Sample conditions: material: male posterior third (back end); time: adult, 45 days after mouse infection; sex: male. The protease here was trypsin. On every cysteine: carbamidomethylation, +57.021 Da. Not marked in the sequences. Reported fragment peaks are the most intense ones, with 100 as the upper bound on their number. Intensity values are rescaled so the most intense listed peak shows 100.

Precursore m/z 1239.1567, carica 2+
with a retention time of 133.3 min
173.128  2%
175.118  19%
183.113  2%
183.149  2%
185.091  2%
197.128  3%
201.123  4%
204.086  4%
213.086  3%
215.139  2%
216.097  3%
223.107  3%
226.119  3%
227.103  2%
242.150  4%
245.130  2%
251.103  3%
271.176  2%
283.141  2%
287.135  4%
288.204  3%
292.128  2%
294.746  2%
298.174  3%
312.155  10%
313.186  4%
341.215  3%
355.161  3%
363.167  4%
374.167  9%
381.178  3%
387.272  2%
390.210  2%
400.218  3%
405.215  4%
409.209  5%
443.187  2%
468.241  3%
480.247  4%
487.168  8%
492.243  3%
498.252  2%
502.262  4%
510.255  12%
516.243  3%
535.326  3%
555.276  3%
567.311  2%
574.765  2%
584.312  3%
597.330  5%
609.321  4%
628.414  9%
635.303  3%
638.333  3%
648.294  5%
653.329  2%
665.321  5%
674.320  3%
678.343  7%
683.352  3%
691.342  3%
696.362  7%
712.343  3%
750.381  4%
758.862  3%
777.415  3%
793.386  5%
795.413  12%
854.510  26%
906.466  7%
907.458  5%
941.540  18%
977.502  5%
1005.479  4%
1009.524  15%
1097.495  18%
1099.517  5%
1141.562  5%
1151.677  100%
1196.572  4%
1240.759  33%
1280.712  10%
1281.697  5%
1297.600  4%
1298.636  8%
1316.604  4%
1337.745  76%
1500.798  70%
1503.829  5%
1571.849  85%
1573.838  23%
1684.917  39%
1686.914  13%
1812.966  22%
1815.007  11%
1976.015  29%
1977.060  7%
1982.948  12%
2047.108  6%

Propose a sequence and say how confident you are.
{"KSSQAYQLAYGEPISPEQLVIR": "99%"}

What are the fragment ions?
internal-IS-CO = 173.13, y_1 = 175.12, internal-IS-H2O = 183.11, internal-SP = 185.09, internal-IS = 201.12, internal-SQ = 216.10, internal-EP = 227.10, internal-QL = 242.15, y_2-NH3 = 271.18, internal-SQA = 287.14, y_2 = 288.20, internal-YQ = 292.13, internal-PIS = 298.17, internal-QLA = 313.19, internal-QLV = 341.22, internal-PEQ = 355.16, internal-QAY = 363.17, internal-SSQA = 374.17, y_3 = 387.27, internal-YQL = 405.22, internal-PEQL = 468.24, b_5 = 502.26, internal-PEQLV = 567.31, y_5 = 628.41, b_6-NH3 = 648.29, b_6 = 665.32, b_13++ = 712.34, y_14-H2O++ = 777.42, b_7 = 793.39, y_7 = 854.51, b_8 = 906.47, y_8 = 941.54, b_9 = 977.50, y_10 = 1151.68, y_11 = 1280.71, y_12 = 1337.75, y_13 = 1500.80, y_14 = 1571.85, y_15 = 1684.92, y_16 = 1812.97, y_17 = 1976.02, y_18 = 2047.11

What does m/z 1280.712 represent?
Ion y_11 is the peak at m/z 1280.712: the last 11 residues (EPISPEQLVIR), charge 1+.